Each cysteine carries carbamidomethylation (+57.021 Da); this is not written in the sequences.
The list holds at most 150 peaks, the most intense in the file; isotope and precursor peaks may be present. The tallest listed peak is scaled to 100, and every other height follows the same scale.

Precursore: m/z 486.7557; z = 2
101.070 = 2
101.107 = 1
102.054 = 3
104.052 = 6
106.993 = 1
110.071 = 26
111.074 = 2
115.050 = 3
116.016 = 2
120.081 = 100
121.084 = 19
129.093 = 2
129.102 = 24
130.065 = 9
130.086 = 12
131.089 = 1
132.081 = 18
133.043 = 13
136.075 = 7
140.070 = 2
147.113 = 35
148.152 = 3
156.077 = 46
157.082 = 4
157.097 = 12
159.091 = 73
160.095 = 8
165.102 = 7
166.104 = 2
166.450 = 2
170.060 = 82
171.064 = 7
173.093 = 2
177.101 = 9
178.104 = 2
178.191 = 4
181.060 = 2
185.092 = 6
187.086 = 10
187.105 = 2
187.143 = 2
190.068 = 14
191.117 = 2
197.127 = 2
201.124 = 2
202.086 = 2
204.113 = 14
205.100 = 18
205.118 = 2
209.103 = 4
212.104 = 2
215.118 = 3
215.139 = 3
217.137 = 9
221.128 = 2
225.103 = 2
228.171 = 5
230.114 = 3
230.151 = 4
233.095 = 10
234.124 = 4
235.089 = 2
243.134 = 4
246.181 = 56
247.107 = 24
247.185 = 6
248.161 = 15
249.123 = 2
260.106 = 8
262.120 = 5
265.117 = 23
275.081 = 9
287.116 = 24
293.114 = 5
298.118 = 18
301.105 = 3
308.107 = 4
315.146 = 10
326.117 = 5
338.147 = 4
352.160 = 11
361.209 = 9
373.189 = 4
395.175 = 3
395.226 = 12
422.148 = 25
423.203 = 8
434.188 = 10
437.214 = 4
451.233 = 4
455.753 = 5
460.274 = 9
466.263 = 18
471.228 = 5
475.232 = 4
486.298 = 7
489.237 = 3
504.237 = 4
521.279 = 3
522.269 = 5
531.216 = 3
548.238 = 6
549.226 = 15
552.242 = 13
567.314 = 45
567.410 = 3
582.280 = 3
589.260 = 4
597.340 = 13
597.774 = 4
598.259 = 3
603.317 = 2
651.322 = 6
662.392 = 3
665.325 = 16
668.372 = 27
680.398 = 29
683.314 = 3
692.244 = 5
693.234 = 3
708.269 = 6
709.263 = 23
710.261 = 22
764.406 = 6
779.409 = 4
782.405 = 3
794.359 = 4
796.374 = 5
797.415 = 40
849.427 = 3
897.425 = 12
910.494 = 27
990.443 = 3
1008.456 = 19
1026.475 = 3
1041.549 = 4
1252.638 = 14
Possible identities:
#1 EYLTAFTK (99%)
Mods: none
Formula: C46H69N9O14
Calculated monoisotopic mass: 971.4964 Da
Error: +0.5 ppm
Bond coverage: 6 of 7
Fragment matches:
| m/z | ion |
|---|---|
| 101.107 | Imm-K |
| 102.054 | a1 |
| 120.081 | Imm-F |
| 121.084 | Imm-F M+1 |
| 129.102 | y1-18 |
| 130.086 | y1-17 |
| 131.089 | y1-17 M+1 |
| 136.075 | Imm-Y |
| 147.113 | y1 |
| 230.151 | y2-18 |
| 248.161 | y2 |
| 265.117 | a2 |
| 293.114 | b2 |
| 395.226 | y3 |
| 466.263 | y4 |
| 489.237 | b4-18 |
| 567.314 | y5 |
| 662.392 | y6-18 |
| 680.398 | y6 |

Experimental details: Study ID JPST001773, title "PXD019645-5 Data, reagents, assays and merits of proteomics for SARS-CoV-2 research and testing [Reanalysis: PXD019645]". Protease for the digest: trypsin. The instrument was Orbitrap Fusion Lumos.